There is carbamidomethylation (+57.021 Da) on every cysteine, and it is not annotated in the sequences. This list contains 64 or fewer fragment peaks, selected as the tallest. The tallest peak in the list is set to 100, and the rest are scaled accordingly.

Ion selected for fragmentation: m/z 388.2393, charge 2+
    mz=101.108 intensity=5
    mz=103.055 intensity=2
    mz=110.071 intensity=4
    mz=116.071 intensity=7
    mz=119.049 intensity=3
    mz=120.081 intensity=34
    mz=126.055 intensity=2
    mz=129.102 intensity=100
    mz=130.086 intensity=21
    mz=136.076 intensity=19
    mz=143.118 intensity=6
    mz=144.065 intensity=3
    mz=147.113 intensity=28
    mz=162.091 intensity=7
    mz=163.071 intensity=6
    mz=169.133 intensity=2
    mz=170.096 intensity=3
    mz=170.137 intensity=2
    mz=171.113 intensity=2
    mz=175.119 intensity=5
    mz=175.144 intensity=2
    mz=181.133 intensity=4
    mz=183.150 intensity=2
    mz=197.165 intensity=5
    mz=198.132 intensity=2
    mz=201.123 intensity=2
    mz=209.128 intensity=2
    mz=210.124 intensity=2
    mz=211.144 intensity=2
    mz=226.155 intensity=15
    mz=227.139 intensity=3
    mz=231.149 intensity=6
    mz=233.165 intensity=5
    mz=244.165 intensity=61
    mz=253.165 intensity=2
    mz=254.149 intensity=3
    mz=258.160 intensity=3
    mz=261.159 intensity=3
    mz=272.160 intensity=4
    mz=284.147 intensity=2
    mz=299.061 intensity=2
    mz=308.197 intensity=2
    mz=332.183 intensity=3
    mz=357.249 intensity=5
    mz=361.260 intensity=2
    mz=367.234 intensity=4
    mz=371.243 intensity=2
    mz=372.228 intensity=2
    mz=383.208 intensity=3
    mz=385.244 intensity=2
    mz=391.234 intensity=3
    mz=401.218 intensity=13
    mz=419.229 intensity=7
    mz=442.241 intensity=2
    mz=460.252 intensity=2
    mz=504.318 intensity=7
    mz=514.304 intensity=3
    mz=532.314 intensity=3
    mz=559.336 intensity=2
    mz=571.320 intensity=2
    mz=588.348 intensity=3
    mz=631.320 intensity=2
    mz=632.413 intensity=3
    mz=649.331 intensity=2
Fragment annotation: 101.108 immonium K | 120.081 immonium F | 129.102 y1-H2O+ | 130.086 y1-NH3+ | 147.113 y1+ | 183.150 internal-IP-CO | 211.144 internal-IP | 226.155 y2-H2O+ | 227.139 y2-NH3+ | 233.165 internal-FI-CO | 244.165 y2+ | 254.149 b3-H2O+ | 261.159 internal-FI | 272.160 b3+ | 357.249 y3+ | 391.234 a4+ | 401.218 b4-H2O+ | 419.229 b4+ | 504.318 y4+ | 514.304 b5-H2O+ | 532.314 b5+
Interpretation: IASFIPK [highly likely, 90%]
Share of listed intensity explained: 69% | Source protein: Neuron navigator 2 (NAV2, A0A9R1SH16) | Residues: 538-544 | Species: Equus caballus | Measured neutral mass: 774.464 Da | Stretches of unproven order: I1-S3

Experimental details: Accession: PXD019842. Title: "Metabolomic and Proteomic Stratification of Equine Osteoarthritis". Source species: Equus caballus. The sample: material: synovial fluid; extract: ProteoMiner depleted. Digestion: trypsin. The instrument in this experiment was Q Exactive.